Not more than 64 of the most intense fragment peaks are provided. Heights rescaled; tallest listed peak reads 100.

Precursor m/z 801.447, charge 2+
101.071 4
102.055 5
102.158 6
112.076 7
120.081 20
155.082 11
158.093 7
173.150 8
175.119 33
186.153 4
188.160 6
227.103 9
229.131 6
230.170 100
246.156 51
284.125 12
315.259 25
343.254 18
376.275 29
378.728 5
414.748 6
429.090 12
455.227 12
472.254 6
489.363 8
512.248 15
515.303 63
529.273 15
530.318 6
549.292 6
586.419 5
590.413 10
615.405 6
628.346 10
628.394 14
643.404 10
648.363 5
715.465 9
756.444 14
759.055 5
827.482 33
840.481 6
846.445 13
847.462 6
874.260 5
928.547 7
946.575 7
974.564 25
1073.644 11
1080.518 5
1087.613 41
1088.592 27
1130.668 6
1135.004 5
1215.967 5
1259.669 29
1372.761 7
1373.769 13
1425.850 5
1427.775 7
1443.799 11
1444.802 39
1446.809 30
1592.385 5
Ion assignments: 175.119 y1 +R; 246.156 y2 +A; 472.254 y4 +PE; 529.273 y5 +G; 628.346 y6 +V; 846.445 y8 +AF; 343.254 b1 +[TMT6plex]-I; 515.303 b3 +GD; 628.394 b4 +L; 756.444 b5 +Q; 827.482 b6 +A; 1427.775 b12; 158.093 y1-NH3; 229.131 y2-NH3; 455.227 y4-NH3; 512.248 y5-NH3; 315.259 a1; 155.082 internal GP; 227.103 internal PE; 284.125 internal GPE; 101.071 Imm-Q; 102.055 Imm-E; 120.081 Imm-F; 230.170 cleaved tag
Ranking: {"[TMT6plex]-IGDLQAFVGPEAR": "confident, 99%"}
PTMs: a TMT 6/10/11-plex tag on the N-terminus | Elemental formula: C69[13C]4H117N18[15N]O21 | Theoretical neutral mass: 1600.8776 Da | Explained intensity: 53% | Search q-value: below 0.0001 | Source protein: Amino acid transporter heavy chain SLC3A2 (Slc3a2, Q794F9) | Location: 120-132 | Organism: Rattus norvegicus | Neutral mass: 1600.879 Da | Order not shown by the fragments: G2-D3, P10-E11

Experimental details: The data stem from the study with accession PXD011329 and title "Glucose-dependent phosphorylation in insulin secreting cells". Biological source: Rattus norvegicus. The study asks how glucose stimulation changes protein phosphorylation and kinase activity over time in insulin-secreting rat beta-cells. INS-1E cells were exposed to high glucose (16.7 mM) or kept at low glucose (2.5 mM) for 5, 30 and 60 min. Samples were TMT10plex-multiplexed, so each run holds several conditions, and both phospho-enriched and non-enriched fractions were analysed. The sample: strain: INS-1E; material: cell lysate; medium: Krebs-Ringer bicarbonate HEPES buffer; multiplexed conditions: high glucose 16.7 mM and low glucose 2.5 mM at 5, 30 and 60 min. The sample was digested using trypsin. Note that the instrument was LTQ Orbitrap Elite.